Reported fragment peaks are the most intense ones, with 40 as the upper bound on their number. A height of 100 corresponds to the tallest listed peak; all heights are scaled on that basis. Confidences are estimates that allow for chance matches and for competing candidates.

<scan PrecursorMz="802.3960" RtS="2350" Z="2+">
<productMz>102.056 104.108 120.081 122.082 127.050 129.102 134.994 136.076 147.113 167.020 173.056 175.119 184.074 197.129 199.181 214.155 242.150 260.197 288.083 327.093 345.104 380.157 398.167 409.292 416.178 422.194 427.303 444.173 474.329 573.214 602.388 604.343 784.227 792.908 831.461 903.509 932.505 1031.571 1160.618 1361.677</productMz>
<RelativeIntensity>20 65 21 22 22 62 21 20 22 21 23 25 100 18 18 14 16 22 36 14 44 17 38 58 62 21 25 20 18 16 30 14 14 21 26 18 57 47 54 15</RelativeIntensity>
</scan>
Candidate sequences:
1. N[Deamidated]GDGVEVTNDGATILK | 0.98
Modified residues: deamidation on N1; Monoisotopic mass: 1602.7737 Da; Precursor mass error: +2.3 ppm; Intensity explained: 48%; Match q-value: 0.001; Observed mass: 1602.777 Da
Assignments: {"147.113": "y1", "260.197": "y2", "474.329": "y4", "602.388": "y6", "831.461": "y8", "932.505": "y9", "1031.571": "y10", "1160.618": "y11", "173.056": "b2", "288.083": "b3", "345.104": "b4", "444.173": "b5", "573.214": "b6", "129.102": "y1-18", "327.093": "b4-18", "416.178": "a5", "102.056": "E immonium"}

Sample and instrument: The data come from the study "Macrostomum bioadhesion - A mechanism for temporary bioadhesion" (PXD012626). The origin of the sample is Macrostomum lignano. Digestion: trypsin. The spectra come from Q Exactive, and fragmentation was by HCD.